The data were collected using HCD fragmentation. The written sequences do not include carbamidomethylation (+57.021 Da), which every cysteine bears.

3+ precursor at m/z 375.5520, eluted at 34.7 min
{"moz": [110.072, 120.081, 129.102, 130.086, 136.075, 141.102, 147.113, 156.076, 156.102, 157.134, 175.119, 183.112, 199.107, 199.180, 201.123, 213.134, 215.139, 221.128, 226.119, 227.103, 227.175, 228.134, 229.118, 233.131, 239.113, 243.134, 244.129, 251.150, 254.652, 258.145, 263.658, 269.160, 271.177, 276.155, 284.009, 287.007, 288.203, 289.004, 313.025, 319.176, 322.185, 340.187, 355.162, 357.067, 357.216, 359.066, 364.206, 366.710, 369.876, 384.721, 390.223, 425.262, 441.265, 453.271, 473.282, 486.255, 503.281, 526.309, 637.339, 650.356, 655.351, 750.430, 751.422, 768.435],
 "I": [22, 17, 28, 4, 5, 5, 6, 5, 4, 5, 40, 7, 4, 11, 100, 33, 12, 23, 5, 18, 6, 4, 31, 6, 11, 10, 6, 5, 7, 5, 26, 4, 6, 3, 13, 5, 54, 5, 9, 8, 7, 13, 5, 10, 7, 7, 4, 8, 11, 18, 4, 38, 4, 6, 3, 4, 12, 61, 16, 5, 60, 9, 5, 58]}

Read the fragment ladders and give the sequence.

In neutral form, the 3+ precursor at m/z 375.5520 has a mass of 1123.634 Da.

y ladder (C-terminus first), start = water + proton (19.018):
y1 175.119: +156.101 = R
y2 288.203: +113.084 = L/I
y3 425.262: +137.059 = H
y4 526.309: +101.047 = T
y5 655.351: +129.042 = E
y6 768.435: +113.084 = L/I
Last y ion to whole peptide (MH+): 356.21 = an unread stretch

b ions: N-terminus first, starting mass one proton (1.007):
b2 244.129: +243.122 = possibly D + K, or R + S (order not shown)
b3 357.216: +113.087 = L/I

From these steps alone: [gap 243.122]LLETHLR. L is written for L/I.

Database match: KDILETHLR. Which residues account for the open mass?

The gap of 243.122 is KD, calculated 243.122.
Peptide mass: 1123.635 Da (calculated).

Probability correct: 0.99
Marked peaks: y1 = 175.119, y2 = 288.203, y3 = 425.262, y3^2 = 213.134, y4 = 526.309, y4^2 = 263.658, y5 = 655.351, y6 = 768.435, y6^2 = 384.721, y7^2 = 441.265, b2 = 244.129, b3 = 357.216, y2-NH3 = 271.177, y4-H2O^2 = 254.652, y5-H2O = 637.339, y5-H2O^2 = 319.176, y6-H2O = 750.430, b2-H2O = 226.119, b2-NH3 = 227.103, b3-NH3 = 340.187, b4-NH3 = 453.271, parent-NH3^3 = 369.876, internal IL-CO = 199.180, internal DI-CO = 201.123, internal LE-CO = 215.139, internal IL = 227.175, internal DI = 229.118, internal TH = 239.113, internal LE = 243.134, internal HL = 251.150, imm(H) = 110.072